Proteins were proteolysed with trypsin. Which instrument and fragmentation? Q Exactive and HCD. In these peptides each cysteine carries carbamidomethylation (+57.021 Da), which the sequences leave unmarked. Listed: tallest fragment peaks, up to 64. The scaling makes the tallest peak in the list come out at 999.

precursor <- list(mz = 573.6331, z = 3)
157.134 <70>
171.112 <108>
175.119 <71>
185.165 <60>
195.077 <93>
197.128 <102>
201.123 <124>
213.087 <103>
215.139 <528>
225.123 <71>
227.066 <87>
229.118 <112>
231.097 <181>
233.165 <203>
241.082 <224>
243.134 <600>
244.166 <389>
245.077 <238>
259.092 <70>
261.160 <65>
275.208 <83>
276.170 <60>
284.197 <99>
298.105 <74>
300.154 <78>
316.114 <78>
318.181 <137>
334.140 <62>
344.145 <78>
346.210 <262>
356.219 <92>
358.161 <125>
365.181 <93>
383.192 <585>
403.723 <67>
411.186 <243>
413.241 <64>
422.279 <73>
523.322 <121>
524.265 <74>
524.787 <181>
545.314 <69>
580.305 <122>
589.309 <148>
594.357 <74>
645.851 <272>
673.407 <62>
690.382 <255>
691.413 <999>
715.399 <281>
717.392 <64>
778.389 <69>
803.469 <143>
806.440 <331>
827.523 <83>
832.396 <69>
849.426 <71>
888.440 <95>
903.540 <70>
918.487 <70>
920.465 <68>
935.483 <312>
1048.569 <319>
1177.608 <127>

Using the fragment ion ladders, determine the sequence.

In neutral form, the 3+ precursor at m/z 573.6331 has a mass of 1717.877 Da.

Start at 19.018 (water plus a proton) and follow the y series from the C-terminus:
y2 275.208: +256.190 = a gap consistent with K + K
y3 422.279: +147.071 = F
y4 523.322: +101.043 = T
y5 594.357: +71.035 = A
y6 691.413: +97.056 = P
y7 806.440: +115.027 = D
y8 935.483: +129.043 = E
y9 1048.569: +113.086 = L/I
y10 1177.608: +129.039 = E
End of the y ladder to MH+: 541.28 = an unassigned stretch

For the b series, read from the N-terminus and start from a proton (1.007):
b2 259.092: +258.085 = a gap consistent with E + E
b3 316.114: +57.022 = G

From b 316.114, y 1177.608 and the neutral mass: 226.17 = a gap consistent with L/I + L/I

Reading, N- to C-terminus: <258.085>G<226.17>ELEDPATF<256.190> (unresolved stretches are given as masses). Mass does not tell L from I, so L stands for either.

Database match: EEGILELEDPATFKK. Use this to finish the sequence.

258.085 = EE (calculated 258.085)
226.17 = IL (calculated 226.168)
256.190 = KK (calculated 256.190)
Peptide mass: 1717.877 Da (calculated).

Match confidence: firm
Assignments: 171.11 int GI | 213.09 int DP | 215.14 int LE-CO | 225.12 int LE-H2O | 227.07 int ED-H2O | 231.10 a(2) | 241.08 b(2)-H2O | 243.13 int LE | 245.08 int ED | 259.09 b(2) | 275.21 y(2) | 276.17 int FK | 284.20 int GIL | 298.11 b(3)-H2O | 300.15 int EGI | 316.11 b(3) | 346.21 y(6)++ | 356.22 int ILE | 358.16 int LED | 403.72 y(7)++ | 411.19 b(4)-H2O | 413.24 int EGIL | 422.28 y(3) | 523.32 y(4) | 524.79 y(9)++ | 580.31 y(10)-H2O++ | 589.31 y(10)++ | 594.36 y(5) | 645.85 y(11)++ | 673.41 y(6)-H2O | 691.41 y(6) | 806.44 y(7) | 935.48 y(8) | 1048.57 y(9) | 1177.61 y(10)